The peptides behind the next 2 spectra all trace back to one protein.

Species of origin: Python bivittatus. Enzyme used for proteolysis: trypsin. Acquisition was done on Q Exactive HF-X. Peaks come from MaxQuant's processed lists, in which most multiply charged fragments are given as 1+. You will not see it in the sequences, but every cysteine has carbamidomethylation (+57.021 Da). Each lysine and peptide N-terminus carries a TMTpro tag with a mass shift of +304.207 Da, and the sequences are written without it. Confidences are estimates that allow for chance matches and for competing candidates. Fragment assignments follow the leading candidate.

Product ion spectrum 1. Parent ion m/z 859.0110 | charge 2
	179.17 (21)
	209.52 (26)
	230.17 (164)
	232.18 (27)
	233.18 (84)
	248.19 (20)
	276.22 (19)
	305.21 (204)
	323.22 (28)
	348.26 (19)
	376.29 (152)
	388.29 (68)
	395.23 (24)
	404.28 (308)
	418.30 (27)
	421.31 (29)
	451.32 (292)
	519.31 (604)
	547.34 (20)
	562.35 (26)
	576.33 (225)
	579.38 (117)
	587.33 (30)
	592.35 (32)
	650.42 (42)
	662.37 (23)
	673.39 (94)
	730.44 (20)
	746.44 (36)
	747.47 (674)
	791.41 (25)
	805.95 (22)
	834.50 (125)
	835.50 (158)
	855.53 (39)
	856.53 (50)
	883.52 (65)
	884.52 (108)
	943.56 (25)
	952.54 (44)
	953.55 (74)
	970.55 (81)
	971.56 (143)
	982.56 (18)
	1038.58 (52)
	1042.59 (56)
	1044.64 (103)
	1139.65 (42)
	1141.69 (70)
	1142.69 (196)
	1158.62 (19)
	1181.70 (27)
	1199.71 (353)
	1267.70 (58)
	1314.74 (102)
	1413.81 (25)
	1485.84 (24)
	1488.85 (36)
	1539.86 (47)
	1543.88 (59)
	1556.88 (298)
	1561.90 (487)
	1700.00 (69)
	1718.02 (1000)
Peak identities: y1 +K at 451.32; y2 +Q at 579.38; y3 +A at 650.42; y4 +P at 747.47; y5 +S at 834.50; y7 +PL at 1044.64; y8 +P at 1141.69; b1 +V at 404.28; b2 +D at 519.31; b3 +G at 576.33; b4 +P at 673.39; b6 +PL at 883.52; b7 +S at 970.55; y2-NH3 at 562.35; y4-NH3 at 730.44; b7-H2O at 952.54; a1 at 376.29; a6 at 855.53; int PPLS at 395.23; intact tag at 305.21
Putative peptide: VDGPPLSPAQK
Estimated probability: 0.99
Next best: none found

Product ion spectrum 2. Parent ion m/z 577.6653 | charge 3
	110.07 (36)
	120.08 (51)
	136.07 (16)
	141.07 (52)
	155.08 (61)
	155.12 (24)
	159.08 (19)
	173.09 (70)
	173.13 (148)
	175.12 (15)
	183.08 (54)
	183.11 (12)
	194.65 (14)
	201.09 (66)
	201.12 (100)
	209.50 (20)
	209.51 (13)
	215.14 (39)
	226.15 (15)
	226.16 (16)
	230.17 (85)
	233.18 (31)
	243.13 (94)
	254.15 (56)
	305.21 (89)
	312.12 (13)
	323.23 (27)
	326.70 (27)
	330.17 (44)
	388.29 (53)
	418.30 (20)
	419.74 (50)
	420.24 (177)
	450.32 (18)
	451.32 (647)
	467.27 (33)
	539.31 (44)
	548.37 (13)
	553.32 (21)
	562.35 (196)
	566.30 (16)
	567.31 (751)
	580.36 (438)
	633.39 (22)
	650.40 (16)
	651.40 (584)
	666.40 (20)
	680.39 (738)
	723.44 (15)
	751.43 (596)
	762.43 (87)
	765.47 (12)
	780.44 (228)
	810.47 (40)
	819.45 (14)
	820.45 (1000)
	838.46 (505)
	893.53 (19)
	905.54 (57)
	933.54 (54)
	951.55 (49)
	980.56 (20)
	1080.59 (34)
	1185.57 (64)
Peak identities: y1 +K at 451.32; y1++ at 226.16; y2 +E at 580.36; y3 +A at 651.40; y4 +E at 780.44; y5 +L at 893.53; y6 +S at 980.56; b1 +D at 420.24; b2 +F at 567.31; b3 +I at 680.39; b4 +A at 751.43; b5 +S at 838.46; b6 +L at 951.55; b7 +E at 1080.59; y2-H2O at 562.35; y3-H2O at 633.39; y4-H2O at 762.43; b5-H2O at 820.45; b6-H2O at 933.54; a2 at 539.31; a4 at 723.44; a5 at 810.47; int AS-H2O at 141.07; int AS at 159.08; int EA-CO at 173.09; int SL-CO at 173.13; int EA-H2O at 183.08; int SL-H2O at 183.11; int EA at 201.09; int SL at 201.12; int LE-CO at 215.14; int LE at 243.13; int SLE at 330.17; F immonium at 120.08; intact tag at 305.21
Putative peptide: DFIASLEAEK
Estimated probability: 0.99
Next best: none found

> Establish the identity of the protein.
Microtubule-associated protein (MAP4, A0A9F5IVT9).